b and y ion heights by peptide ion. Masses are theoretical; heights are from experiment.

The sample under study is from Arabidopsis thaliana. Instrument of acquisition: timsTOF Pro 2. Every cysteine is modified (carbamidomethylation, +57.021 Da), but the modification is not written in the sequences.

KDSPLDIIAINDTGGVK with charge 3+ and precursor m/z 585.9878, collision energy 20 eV
(402.217 0.585) (y8++)
(477.269 0.585) (b9++)
(494.277 0.229) (y10++)
(533.811 0.849) (b10++)
(576.299 0.600) (y6+)
(656.325 1.000) (b6+)
(690.342 0.498) (y7+)
(769.409 0.556) (b7+)
(803.426 0.327) (y8+)
(874.463 0.458) (y9+)
(953.530 0.283) (b9+)

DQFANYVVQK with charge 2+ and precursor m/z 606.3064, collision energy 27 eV
(244.093 0.853) (b2+)
(391.161 0.808) (b3+)
(473.308 1.000) (y4+)
(576.241 0.205) (b5+)
(636.372 0.673) (y5+)
(750.414 0.718) (y6+)
(821.452 0.814) (y7+)
(838.373 0.449) (b7+)
(968.520 0.769) (y8+)

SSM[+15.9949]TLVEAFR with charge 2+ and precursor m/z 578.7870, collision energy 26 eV
(322.187 0.401) (y2+)
(393.224 0.395) (y3+)
(423.154 0.673) (b4+)
(522.267 0.228) (y4+)
(536.238 1.000) (b5+)
(621.336 0.784) (y5+)
(734.420 0.729) (y6+)
(835.467 1.000) (y7+)

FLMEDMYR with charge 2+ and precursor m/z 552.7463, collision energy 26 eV
(392.200 0.295) (b3+)
(469.223 0.267) (y3+)
(521.243 0.665) (b4+)
(584.250 0.716) (y4+)
(713.292 1.000) (y5+)
(844.333 0.142) (y6+)
(957.417 0.449) (y7+)

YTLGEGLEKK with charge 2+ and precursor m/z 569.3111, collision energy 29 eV
(574.356 1.000) (y5+)
(703.398 0.359) (y6+)
(760.420 0.906) (y7+)
(863.415 0.735) (b8+)
(873.504 0.692) (y8+)
(974.552 0.085) (y9+)